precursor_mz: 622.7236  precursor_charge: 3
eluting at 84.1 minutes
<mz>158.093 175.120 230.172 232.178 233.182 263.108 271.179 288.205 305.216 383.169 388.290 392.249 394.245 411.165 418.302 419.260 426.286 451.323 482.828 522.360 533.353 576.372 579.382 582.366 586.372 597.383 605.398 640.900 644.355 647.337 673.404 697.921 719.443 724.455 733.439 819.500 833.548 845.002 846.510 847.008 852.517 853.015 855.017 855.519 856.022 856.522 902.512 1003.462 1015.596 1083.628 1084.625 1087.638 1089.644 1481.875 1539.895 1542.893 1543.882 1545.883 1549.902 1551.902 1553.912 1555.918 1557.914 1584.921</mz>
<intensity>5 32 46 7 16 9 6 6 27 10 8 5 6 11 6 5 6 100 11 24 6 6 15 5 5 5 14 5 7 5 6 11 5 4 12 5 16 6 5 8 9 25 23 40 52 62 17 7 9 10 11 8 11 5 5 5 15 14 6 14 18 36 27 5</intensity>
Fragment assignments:
y1+ +R 175.120
y2+ +L 288.205
y5+ +NAI 586.372
y6+ +S 673.404
y8+ +TQ 902.512
y9+ +I 1015.596
y10++ +K(+304.21) 724.455
b1+ +(+304.21)-N 419.260
b2++ +K(+304.21) 426.286
b3++ +I 482.828
b4++ +T 533.353
b5++ +Q 597.383
b6++ +S 640.900
b7++ +N 697.921
b8++ +A 733.439
y1-NH3+ 158.093
y2-NH3+ 271.179
b2-H2O+ 833.548
whole tag 305.216
Top candidate: (+304.21)-NK(+304.21)ITQSNAILR (secure)
Monoisotopic mass: 1865.1344 Da
Precursor error: +7.8 ppm
Matched intensity: 21%
Protein: Glutathione S-transferase Mu 5 (Gstm5, P48774)
Residues: 71-81
Taxon: Mus musculus
Residues the ladder does not order: none

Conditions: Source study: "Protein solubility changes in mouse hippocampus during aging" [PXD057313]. The analysed material came from Mus musculus. Sample details: run type: fraction series; material: hippocampus; fraction: 11. Enzymatic digestion was performed using trypsin. Spectra were acquired by HCD fragmentation; the instrument was Orbitrap Exploris 480.